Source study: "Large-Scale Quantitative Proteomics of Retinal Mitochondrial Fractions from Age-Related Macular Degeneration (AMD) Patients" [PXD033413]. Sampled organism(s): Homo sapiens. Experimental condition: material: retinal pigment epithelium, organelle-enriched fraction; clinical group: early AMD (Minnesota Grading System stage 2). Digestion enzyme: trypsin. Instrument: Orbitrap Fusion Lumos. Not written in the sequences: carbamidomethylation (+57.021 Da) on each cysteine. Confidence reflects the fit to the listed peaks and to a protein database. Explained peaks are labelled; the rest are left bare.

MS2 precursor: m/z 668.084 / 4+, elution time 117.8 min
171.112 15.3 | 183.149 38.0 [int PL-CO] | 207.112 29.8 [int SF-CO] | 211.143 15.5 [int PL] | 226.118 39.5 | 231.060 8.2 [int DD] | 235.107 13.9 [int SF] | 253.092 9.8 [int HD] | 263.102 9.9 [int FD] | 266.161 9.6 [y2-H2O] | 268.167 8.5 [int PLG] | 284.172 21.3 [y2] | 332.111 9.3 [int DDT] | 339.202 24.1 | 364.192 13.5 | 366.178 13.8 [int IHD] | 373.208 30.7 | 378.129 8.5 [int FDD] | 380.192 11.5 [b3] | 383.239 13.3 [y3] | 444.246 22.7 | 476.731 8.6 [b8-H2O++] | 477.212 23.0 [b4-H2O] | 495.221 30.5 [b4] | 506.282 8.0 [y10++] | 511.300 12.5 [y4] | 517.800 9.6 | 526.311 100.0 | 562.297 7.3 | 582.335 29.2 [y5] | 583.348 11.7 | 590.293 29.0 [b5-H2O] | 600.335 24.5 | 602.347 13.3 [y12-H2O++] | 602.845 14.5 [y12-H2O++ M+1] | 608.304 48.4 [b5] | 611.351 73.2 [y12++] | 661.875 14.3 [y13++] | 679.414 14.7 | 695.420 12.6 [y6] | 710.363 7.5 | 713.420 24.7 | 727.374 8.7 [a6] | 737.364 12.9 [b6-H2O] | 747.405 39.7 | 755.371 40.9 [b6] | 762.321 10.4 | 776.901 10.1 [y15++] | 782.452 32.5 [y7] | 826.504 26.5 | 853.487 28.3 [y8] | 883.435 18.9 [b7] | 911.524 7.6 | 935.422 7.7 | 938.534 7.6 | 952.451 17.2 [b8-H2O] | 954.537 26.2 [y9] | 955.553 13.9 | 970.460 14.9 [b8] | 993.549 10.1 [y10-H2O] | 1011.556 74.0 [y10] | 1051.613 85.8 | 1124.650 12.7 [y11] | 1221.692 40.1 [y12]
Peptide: EIHDLFQSFDDTPLGTASLAQVHK
Posterior probability: 99%
Other possibilities: -
Modifications: none
Molecular formula: C119H181N31O39
Theoretical neutral mass: 2668.3133 Da
Backbone bonds with an ion: 19 of 23
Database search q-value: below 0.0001
Taxon: Homo sapiens
Measured neutral mass: 2668.307 Da
Probably co-isolated: GLIPQLIGVAPEK (2+), giving 171.112: b2; 373.208: y3; 444.246: y4; 600.335: y6; 713.420: y7; 826.504: y8; 1051.613: y10